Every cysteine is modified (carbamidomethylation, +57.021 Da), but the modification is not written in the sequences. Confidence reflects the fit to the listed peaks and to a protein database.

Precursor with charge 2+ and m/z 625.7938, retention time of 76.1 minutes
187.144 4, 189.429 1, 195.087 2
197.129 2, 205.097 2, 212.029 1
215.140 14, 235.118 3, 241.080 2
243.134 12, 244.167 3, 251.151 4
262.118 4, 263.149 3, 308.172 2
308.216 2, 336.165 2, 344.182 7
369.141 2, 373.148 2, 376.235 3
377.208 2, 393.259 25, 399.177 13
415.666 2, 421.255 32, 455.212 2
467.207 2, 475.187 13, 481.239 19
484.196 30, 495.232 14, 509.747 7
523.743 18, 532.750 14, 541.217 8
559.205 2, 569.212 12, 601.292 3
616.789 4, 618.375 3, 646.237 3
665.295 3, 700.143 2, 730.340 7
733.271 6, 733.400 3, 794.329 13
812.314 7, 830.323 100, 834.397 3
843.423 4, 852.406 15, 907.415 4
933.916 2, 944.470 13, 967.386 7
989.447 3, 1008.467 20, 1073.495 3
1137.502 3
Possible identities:
#1 LGIHPSSCHGW | 0.99
Modified residues: only the fixed ones
Share of listed intensity explained: 63%
Bonds covered: 9 of 10
Protein match: L-lactate dehydrogenase B chain (LDHB, P07195)
Species: Homo sapiens
Precursor neutral mass: 1249.573 Da
Fragment ions:
* 195.087 = int(HG)
* 205.097 = y1
* 235.118 = int(HP)
* 251.151 = int(IH)
* 262.118 = y2
* 308.172 = int(GIH)
* 393.259 = a4
* 399.177 = y3
* 415.666 = y7^2
* 421.255 = b4
* 475.187 = y8-H2O^2
* 484.196 = y8^2
* 495.232 = b9^2
* 523.743 = b10^2
* 559.205 = y4
* 569.212 = int(PSSCH)
* 616.789 = precursor-H2O^2
* 646.237 = y5
* 733.271 = y6
* 812.314 = y7-H2O
* 830.323 = y7
* 834.397 = b8-H2O
* 852.406 = b8
* 967.386 = y8
* 989.447 = b9
* 1137.502 = y10

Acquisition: The material is from Homo sapiens. Experimental condition: material: cell lysate tryptic digest; method: 1D RP UHPLC-MS/MS, 480 min gradient. Spectra were acquired by HCD fragmentation.